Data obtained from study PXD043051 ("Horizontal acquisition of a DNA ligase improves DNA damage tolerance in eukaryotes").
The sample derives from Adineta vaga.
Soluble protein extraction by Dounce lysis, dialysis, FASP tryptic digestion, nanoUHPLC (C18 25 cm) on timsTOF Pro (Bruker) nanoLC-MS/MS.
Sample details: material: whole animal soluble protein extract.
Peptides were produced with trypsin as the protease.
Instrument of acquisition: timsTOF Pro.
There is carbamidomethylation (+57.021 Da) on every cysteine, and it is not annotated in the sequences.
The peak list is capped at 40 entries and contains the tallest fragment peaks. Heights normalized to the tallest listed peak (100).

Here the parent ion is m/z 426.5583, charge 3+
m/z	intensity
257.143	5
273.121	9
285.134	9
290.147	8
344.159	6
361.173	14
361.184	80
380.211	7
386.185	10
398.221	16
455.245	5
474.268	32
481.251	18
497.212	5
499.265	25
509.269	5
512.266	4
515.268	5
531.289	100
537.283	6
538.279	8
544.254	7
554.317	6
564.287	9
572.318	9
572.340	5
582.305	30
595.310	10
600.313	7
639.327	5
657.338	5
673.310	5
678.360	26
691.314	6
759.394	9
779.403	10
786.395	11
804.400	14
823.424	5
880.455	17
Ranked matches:
1. LFHTTFGLADR: toss-up
2. IFHTTFGLADR: toss-up
Mass alone cannot separate the I and L versions.
Precursor neutral mass: 1276.653 Da
Peak annotations, assuming the first:
290.147 → y2
361.184 → y3
474.268 → y4
531.289 → y5
678.360 → y6
779.403 → y7
880.455 → y8
509.269 → y9^2
398.221 → b3
499.265 → b4
600.313 → b5
804.400 → b7
273.121 → y2-17
344.159 → y3-17
257.143 → y5-18^2
380.211 → b3-18
481.251 → b4-18
582.305 → b5-18
786.395 → b7-18
572.318 → a5
285.134 → int. FH
386.185 → int. FHT